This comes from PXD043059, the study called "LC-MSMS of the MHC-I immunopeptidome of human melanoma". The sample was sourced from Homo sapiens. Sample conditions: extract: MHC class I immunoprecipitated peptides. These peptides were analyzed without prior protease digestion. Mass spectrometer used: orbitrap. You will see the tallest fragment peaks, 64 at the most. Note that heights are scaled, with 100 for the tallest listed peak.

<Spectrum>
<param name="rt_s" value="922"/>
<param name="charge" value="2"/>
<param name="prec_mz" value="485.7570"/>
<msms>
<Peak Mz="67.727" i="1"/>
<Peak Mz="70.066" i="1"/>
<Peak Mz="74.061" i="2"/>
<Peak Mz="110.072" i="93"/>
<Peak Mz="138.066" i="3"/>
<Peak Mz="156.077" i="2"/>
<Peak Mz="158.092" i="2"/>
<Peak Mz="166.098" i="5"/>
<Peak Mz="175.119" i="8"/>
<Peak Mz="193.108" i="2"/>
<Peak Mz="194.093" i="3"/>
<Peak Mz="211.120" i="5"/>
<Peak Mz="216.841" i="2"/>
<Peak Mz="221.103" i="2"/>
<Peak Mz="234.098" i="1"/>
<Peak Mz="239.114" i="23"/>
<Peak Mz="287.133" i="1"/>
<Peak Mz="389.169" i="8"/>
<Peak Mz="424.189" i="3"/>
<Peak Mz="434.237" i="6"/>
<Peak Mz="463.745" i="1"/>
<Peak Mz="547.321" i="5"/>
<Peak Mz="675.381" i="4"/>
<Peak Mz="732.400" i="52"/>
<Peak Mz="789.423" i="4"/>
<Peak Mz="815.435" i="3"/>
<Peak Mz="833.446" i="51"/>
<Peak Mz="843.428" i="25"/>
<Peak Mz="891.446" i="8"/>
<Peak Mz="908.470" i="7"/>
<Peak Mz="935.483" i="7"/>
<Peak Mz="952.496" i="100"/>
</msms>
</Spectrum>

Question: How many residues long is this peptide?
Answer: 9 residues in total.

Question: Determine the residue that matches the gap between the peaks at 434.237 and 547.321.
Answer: A gap of 113.084 fits leucine or isoleucine (L/I), residue mass 113.084.

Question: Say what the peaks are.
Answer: 175.119 (y1 +R) | 434.237 (y4 +STA) | 547.321 (y5 +I) | 675.381 (y6 +Q) | 732.400 (y7 +G) | 833.446 (y8 +T) | 239.114 (b2 +HT) | 158.092 (y1-17) | 815.435 (y8-18) | 221.103 (b2-18) | 211.120 (a2) | 287.133 (TGQ internal) | 74.061 (immonium T) | 110.072 (immonium H)

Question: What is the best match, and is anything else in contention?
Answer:
1. HTGQISTAR (confidence 99%)